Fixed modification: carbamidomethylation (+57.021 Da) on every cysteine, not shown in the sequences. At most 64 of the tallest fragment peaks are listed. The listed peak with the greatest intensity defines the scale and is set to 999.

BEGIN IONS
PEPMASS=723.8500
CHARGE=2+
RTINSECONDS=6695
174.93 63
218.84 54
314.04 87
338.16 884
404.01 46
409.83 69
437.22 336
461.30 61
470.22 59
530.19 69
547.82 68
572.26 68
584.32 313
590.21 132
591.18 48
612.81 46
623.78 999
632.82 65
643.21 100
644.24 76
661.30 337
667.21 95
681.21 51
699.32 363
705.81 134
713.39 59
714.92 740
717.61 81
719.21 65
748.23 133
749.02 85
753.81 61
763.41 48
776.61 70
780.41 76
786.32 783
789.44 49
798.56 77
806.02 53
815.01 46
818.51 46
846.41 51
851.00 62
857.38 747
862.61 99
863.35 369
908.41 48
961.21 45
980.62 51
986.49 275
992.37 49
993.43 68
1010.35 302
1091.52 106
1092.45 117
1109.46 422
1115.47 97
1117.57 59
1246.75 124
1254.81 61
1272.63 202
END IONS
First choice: LSMEEASDFVYR [99%]
Chemical formula: C63H95N15O22S
Calculated monoisotopic mass: 1445.6497 Da
Precursor mass error: +24.7 ppm
Matched intensity: 79%
Protein: Cytidylate kinase-like family (dsmv_2792, S7TQ91)
Location: 188-199
Organism: Desulfococcus multivorans
Precursor neutral mass: 1445.685 Da
Stretches of unproven order: none
Marked peaks: {"623.78": "y10(2+)", "338.16": "y2", "786.32": "y6", "857.38": "y7", "714.92": "prec-18(2+)", "1109.46": "b10", "863.35": "b8", "699.32": "y5", "661.30": "b6", "437.22": "y3", "584.32": "y4", "1010.35": "b9", "986.49": "y8", "1272.63": "b11", "748.23": "b7", "590.21": "b5", "1092.45": "b10-17", "1091.52": "b10-18", "643.21": "b6-18", "1115.47": "y9", "667.21": "y11(2+)", "314.04": "b3-18", "572.26": "b5-18", "461.30": "b4", "681.21": "y5-18", "992.37": "b9-18", "591.18": "b5 iso1"}

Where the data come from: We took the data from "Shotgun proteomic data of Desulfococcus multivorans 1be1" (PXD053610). Sample organism: Desulfococcus multivorans DSM 2059. Sample conditions: strain: 1be1 (DSM 2059); material: cells; extract: whole-cell lysate, tryptic digest (soluble proteins, shotgun). Cleaved with trypsin. Instrument | Bruker Daltonics amaZon series. MS2 resolution: low (0.5 m/z tolerance).